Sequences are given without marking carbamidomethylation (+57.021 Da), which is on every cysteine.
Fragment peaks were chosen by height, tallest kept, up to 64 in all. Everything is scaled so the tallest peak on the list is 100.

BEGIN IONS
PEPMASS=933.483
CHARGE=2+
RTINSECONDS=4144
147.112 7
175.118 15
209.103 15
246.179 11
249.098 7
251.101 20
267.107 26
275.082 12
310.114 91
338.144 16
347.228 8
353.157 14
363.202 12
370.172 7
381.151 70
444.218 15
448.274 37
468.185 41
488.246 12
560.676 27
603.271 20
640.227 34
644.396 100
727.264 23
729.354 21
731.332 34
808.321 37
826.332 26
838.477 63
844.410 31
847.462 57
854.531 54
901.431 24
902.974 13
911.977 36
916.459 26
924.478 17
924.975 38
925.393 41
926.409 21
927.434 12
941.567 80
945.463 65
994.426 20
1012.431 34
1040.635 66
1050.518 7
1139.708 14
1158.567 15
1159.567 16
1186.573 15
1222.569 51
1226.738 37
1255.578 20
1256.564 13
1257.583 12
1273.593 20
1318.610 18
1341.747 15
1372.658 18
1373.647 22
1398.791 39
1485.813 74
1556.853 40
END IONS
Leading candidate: (+43.01)-EHASGDSVVSPLPVTTVK
Confidence: 99%
Modifications: carbamylation on the N-terminus | Molecular formula: C80H132N22O29 | Theoretical neutral mass: 1864.9531 Da | Cleavages seen: 15 of 17 | Protein match: Inositol 1,4,5-triphosphate receptor associated 2 (IRAG2, Q12912) | Protein positions: 176-193 | Protein's organism: Homo sapiens | Neutral mass: 1864.951 Da
Fragment matches: 147.112: y1; 246.179: y2; 347.228: y3; 448.274: y4; 644.396: y6; 854.531: y8; 941.567: y9; 1040.635: y10; 1139.708: y11; 1226.738: y12; 1341.747: y13; 1398.791: y14; 1485.813: y15; 1556.853: y16; 847.462: y17^2; 310.114: b2; 381.151: b3; 468.185: b4; 640.227: b6; 727.264: b7; 826.332: b8; 925.393: b9; 1012.431: b10; 1222.569: b12; 808.321: b8-H2O; 994.426: b10-H2O; 353.157: a3; 924.478: parent-H2O^2; 924.975: parent-NH3^2; 209.103: int(HA)

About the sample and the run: The sample was taken from Homo sapiens. The sample: strain: NB4; material: cells; medium: RPMI-1640; method: label-free nanoLC-MS/MS, Q Exactive, Top10 HCD. Proteins were proteolysed with trypsin. Acquired with HCD fragmentation.